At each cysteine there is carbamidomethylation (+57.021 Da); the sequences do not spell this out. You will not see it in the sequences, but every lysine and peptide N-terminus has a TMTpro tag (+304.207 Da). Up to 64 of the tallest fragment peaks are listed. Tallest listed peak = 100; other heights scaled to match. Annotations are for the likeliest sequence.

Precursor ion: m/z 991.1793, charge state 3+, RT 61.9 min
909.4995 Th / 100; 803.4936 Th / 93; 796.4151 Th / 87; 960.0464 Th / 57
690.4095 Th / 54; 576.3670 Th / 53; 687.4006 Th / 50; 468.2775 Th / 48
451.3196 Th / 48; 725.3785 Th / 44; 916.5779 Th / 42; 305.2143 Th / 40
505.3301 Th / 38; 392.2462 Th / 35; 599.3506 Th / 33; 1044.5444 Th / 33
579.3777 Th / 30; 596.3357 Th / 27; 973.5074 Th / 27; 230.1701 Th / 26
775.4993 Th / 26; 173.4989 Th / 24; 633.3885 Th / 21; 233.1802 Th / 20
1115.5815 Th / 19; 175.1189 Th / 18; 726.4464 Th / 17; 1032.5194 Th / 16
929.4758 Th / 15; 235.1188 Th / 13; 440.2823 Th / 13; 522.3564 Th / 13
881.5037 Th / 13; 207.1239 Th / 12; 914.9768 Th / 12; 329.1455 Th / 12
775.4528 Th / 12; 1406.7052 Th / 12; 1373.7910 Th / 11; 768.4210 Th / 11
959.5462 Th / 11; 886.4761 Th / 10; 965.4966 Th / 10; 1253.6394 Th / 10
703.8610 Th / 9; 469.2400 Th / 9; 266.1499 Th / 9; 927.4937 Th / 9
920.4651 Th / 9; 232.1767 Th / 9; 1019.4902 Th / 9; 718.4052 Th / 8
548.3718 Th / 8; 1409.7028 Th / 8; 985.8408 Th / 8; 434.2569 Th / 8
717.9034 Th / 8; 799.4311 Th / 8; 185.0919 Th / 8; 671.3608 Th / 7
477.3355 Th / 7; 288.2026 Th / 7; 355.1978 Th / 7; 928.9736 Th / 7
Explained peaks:
m/z 451.3196: y1
m/z 522.3564: y2
m/z 579.3777: y3
m/z 726.4464: y4
m/z 886.4761: y5
m/z 973.5074: y6
m/z 1044.5444: y7
m/z 1115.5815: y8
m/z 1406.7052: y11
m/z 703.8610: y11^2+
m/z 468.2775: b1
m/z 596.3357: b2
m/z 725.3785: b3
m/z 796.4151: b4
m/z 909.4995: b5
m/z 928.9736: b15^2+
m/z 505.3301: y2-NH3
m/z 920.4651: b15-NH3^2+
m/z 440.2823: a1
m/z 768.4210: a4
m/z 881.5037: a5
m/z 329.1455: QEA internal
m/z 355.1978: PSVA internal
m/z 469.2400: PSVAN internal
m/z 305.2143: intact tag
m/z 929.4758: b15^2+ 13C
Candidate peptides:
#1 YQEALPSVANSTGPHAASCFGAK 0.99
Mods: only the fixed ones
Calculated monoisotopic mass: 2970.5155 Da
Precursor error: +0.2 ppm
Intensity explained: 47%
Cleavages seen: 14 of 22
Protein's organism: Rattus norvegicus
Measured neutral mass: 2970.516 Da

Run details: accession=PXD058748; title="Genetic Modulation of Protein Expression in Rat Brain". The sample was sourced from Rattus norvegicus. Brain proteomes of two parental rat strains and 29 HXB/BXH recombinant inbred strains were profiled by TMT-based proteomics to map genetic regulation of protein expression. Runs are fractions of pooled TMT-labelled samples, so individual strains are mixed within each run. Sample conditions: material: whole brain. The digest was prepared with trypsin. The spectra come from Orbitrap Fusion, and fragmentation was by HCD.